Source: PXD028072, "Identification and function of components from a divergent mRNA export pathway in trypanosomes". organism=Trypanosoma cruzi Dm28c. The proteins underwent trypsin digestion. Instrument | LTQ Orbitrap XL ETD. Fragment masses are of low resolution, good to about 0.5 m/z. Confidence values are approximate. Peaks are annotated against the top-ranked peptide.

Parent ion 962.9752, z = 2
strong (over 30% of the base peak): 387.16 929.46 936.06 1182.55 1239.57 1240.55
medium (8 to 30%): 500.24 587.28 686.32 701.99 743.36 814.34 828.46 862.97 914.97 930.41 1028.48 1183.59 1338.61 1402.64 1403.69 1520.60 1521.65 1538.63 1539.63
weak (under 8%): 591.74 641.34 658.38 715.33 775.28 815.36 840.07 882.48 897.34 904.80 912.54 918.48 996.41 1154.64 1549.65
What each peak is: 387.16: y_3 +PDR, 500.24: y_4 +L, 587.28: y_5 +S, 814.34: y_7 +NL, 929.46: y_8 +D, 1028.48: y_9 +V, 1182.55: y_11 +PG, 591.74: y_11++, 1239.57: y_12 +G, 1402.64: y_13 +Y, 701.99: y_13++, 1549.65: y_14 +F, 775.28: y_14++, 840.07: y_15++ +E, 686.32: b_5, 743.36: b_6 +G, 897.34: b_8 +PG, 996.41: b_9 +V, 1338.61: b_12 +DNL, 1538.63: b_14 +SL, 912.54: y_8-NH3, 1520.60: b_14-H2O, 1521.65: b_14-NH3, 658.38: a_5, 715.33: a_6, 815.36: y_7 13C, 930.41: y_8 13C, 1183.59: y_11 13C, 1240.55: y_12 13C, 1403.69: y_13 13C, 1539.63: b_14 13C
Suggested sequence: FVEFYGPGVDNLSLPDR - 0.99
Formula: C89H129N21O27
Calculated mass: 1923.9367 Da
Mass error: -0.4 ppm
Matched intensity: 81%
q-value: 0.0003
Source protein: Aconitate hydratase (TCDM_02343, V5B6G9)
Taxon: Trypanosoma cruzi
Observed mass: 1923.936 Da
Stretches of unproven order: F1-V2, P7-G8, N11-L12, P15-R17